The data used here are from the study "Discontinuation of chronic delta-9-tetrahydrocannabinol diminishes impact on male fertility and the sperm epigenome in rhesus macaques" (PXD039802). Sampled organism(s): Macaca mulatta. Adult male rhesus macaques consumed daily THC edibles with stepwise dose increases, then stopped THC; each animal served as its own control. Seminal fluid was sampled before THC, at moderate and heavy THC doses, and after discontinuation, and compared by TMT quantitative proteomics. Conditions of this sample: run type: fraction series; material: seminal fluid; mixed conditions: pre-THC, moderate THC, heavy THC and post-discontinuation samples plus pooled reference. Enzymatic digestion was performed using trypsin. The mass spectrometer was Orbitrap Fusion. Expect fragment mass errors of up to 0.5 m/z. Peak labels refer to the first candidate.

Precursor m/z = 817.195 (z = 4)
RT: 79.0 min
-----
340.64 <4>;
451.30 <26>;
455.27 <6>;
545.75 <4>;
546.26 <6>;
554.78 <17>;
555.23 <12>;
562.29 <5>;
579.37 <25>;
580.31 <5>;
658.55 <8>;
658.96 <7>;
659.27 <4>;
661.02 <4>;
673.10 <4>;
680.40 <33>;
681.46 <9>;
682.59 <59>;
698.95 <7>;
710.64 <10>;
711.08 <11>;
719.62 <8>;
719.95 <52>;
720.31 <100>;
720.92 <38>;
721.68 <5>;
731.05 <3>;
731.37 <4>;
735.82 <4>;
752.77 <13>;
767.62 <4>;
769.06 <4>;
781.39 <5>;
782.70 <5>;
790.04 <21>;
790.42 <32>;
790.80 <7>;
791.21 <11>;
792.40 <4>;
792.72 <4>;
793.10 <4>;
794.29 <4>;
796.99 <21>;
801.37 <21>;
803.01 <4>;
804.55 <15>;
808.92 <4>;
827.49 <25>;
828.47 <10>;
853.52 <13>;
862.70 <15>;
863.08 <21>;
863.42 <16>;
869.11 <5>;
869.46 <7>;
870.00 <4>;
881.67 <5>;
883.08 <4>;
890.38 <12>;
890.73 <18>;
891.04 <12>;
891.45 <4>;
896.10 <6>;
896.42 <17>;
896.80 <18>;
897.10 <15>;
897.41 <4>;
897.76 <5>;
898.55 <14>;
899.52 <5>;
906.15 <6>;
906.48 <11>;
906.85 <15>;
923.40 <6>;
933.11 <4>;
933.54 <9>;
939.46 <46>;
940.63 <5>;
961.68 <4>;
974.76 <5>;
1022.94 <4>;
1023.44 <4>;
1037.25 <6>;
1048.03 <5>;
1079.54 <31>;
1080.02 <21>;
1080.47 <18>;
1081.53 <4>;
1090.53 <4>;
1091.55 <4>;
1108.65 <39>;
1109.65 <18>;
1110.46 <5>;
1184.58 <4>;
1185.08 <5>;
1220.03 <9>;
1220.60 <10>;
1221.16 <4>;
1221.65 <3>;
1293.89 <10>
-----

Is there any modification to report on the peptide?
Yes. Present: a TMTpro tag on the N-terminus, a TMTpro tag on K1, carbamidomethylation on C7, oxidation on M8 and a TMTpro tag on K21.

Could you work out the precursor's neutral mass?
The value is 3264.751 Da, the product of (m/z − 1.00728) and 4.

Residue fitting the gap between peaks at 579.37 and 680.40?
They sit 101.03 apart, and that matches threonine (T) (residue mass 101.05).

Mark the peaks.
* 451.30 = y1 +K[+304.2071]
* 579.37 = y2 +Q
* 680.40 = y3 +T
* 827.49 = y4 +F
* 898.55 = y5 +A
* 1108.65 = y7 +PL
* 554.78 = y7(2+)
* 1022.94 = b13(2+)
* 682.59 = b13(3+)
* 1079.54 = b14(2+) +L
* 720.31 = b14(3+)
* 1184.58 = b16(2+) +PL
* 790.42 = b16(3+)
* 1220.60 = b17(2+) +A
* 1293.89 = b18(2+) +F
* 863.08 = b18(3+)
* 939.46 = b20(3+) +TQ
* 562.29 = y2-17
* 752.77 = y17(3+) or b15(3+)
* 580.31 = y2 iso1
* 681.46 = y3 iso1
* 828.47 = y4 iso1
* 899.52 = y5 iso1
* 1109.65 = y7 iso1

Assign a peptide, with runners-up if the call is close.
[+304.2071]-K[+304.2071]GDTFSC[+57.0215]M[+15.9949]VGHEALPLAFTQK[+304.2071] (prob. 98%)

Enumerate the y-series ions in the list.
y1, y2, y3, y4, y5 and y7.